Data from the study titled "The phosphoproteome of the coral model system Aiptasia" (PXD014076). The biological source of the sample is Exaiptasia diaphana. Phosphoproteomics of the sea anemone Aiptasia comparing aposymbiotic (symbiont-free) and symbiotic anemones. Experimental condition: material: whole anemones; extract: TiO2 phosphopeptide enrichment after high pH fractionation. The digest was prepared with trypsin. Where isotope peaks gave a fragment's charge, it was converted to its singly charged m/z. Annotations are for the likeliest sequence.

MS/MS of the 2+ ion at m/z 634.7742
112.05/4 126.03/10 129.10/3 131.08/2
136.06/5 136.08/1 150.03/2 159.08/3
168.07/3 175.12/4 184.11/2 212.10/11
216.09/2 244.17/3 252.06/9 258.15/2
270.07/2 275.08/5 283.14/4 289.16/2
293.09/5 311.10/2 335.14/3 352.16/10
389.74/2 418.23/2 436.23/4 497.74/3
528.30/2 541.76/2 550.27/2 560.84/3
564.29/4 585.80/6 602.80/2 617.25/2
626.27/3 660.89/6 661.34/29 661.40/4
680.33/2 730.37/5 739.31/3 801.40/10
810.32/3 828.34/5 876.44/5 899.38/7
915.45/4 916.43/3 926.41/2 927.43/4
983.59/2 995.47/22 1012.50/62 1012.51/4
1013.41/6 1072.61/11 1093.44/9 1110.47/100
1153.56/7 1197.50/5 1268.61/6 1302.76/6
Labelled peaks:
- y1, 175.12
- y2, 289.16
- y3, 436.23
- y4, 564.29
- y5, 661.34
- y6, 828.34
- y7, 899.38
- y8, 1013.41
- y9, 1110.47
- y10, 1197.50
- b2, 159.08
- y6-H3PO4, 730.37
- y6-H2O, 810.32
- y7-H3PO4, 801.40
- y8-H3PO4, 915.45
- y9-H3PO4, 1012.50
- y9-NH3, 1093.44
- y10-H3PO4 2+, 550.27
- b4-H2O, 352.16
- a2, 131.08
- int. PN-CO, 184.11
- int. PN, 212.10
- int. PNA, 283.14
Likeliest peptide: ASPNAS(+79.97)PQFNR, probability 99%
Chemical formula: C50H78N17O20P | Calculated monoisotopic mass: 1267.5347 Da | Intensity explained: 63% | Backbone bonds with an ion: 10 of 10 | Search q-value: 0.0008 | Residues the ladder does not order: none